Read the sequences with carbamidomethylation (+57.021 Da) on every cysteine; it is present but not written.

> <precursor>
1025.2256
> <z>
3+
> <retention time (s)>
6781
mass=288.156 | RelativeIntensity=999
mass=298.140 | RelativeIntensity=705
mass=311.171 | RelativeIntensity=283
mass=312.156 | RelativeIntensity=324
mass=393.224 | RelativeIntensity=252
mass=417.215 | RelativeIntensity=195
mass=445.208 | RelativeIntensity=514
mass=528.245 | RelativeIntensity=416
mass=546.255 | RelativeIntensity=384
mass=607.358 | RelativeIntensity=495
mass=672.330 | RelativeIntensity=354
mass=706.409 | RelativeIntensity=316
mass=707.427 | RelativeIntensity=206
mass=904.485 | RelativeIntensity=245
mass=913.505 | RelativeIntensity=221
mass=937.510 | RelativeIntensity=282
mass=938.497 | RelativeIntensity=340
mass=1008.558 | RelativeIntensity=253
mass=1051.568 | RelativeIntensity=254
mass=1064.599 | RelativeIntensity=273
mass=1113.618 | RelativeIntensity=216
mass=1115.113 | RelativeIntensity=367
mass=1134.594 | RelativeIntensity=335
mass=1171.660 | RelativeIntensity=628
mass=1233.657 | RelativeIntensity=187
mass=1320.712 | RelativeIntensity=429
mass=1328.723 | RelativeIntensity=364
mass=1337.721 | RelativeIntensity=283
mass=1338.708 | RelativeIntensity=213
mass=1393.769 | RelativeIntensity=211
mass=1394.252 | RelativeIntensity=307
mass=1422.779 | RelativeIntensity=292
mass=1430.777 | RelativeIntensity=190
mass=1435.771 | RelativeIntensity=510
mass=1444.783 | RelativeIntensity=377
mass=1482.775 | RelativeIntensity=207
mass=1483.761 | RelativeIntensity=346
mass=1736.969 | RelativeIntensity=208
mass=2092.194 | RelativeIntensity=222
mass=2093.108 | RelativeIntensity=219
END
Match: VDPVNFKLLSHCLLVTLAAHLPAEFTPA 0.90
PTMs: only the fixed ones | Calculated mass: 3072.6470 Da | Precursor error: +2.6 ppm | Explained intensity: 54% | Backbone bonds with an ion: 9 of 27 | Protein: Hemoglobin subunit alpha (HBA1, P69905) | Location: 94-121 | Species: Homo sapiens | Measured neutral mass: 3072.655 Da | Cleavage: one end was not made by the enzyme | Order not shown by the fragments: V1-P3, V4-F6, K7-L8, L9-S10, H11-V15, T16-A19, P22-F25, T26-A28
Assigned peaks:
mz,ion
288.156,y3
298.140,int(PAE)
1171.660,b21^2+
445.208,int(PAEF)
1435.771,b26-17^2+
1320.712,y13-18
546.255,y5-18
1115.113,b20^2+
672.330,b6
312.156,b3
311.171,int(PVN)
393.224,int(LAAH)
2092.194,b19
913.505,b8
1113.618,b10
1338.708,y13
1393.769,b25^2+
417.215,y4-18
1233.657,b11-17

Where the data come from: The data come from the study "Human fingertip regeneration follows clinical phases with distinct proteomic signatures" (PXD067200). The sample originates from Homo sapiens. Recorded for this sample: material: wound fluid; clinical group: fingertip amputation wound; treatment: silicone finger cap. Proteins were proteolysed with trypsin. The mass spectrometer was Q Exactive HF.